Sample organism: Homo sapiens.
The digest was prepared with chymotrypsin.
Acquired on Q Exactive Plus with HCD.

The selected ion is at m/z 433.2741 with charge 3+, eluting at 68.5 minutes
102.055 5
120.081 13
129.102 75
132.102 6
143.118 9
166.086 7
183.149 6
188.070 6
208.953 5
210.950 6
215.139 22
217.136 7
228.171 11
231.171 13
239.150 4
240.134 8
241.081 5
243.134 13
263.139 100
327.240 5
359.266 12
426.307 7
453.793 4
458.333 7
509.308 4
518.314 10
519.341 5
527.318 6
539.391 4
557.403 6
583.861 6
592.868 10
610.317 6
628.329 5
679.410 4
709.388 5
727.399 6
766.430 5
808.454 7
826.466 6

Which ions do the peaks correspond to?
132.102 (y1), 231.171 (y2), 359.266 (y3), 458.333 (y4), 557.403 (y5), 592.868 (y10++), 243.134 (b2), 628.329 (b5), 583.861 (b10++), 519.341 (y9-H2O++), 610.317 (b5-H2O), 215.139 (a2), 327.240 (int VVK), 426.307 (int VVKV), 102.055 (E immonium)

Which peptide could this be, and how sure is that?
IEEQKIVVKVL (99%)